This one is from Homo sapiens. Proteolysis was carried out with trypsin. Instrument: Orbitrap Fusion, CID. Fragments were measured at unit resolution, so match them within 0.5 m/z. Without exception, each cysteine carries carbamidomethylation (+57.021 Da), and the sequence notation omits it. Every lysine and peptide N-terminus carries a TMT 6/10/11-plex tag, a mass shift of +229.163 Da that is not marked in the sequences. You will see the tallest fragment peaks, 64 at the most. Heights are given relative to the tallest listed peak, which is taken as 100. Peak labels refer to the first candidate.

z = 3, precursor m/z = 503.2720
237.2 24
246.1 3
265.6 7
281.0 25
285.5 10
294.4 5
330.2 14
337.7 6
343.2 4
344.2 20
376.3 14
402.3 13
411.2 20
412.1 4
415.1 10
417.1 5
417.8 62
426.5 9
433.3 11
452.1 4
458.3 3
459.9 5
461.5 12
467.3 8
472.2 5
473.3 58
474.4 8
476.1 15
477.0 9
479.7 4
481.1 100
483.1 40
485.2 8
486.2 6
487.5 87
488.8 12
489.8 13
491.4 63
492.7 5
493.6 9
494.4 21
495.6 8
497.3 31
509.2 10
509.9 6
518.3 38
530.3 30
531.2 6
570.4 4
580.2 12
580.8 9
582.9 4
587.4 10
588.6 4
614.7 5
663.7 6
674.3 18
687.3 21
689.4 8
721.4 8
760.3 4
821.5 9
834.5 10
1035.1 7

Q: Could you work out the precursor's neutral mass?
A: Taking the proton mass 1.00728 off the m/z and then multiplying by 3 gives 1506.794 Da.

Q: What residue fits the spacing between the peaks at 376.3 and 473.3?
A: The gap is 97.0, which matches proline (P), residue mass 97.1.

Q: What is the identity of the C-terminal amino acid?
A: K = lysine.

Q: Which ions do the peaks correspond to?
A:
376.3,y1
473.3,y2
237.2,y2++
530.3,y3
265.6,y3++
587.4,y4
674.3,y5
337.7,y5++
821.5,y6
411.2,y6++
491.4,b2
687.3,b4
344.2,b4++
417.8,b5++
461.5,b6++
489.8,b7++
518.3,b8++
402.3,y6-H2O++
509.2,y8++ or b8-H2O++
497.3,parent-H2O+++
474.4,y2 13C
531.2,y3 13C

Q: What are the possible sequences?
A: TCPVM[Oxidation]SGGPK
Probability correct: 99%

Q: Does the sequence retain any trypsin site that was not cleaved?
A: None were missed.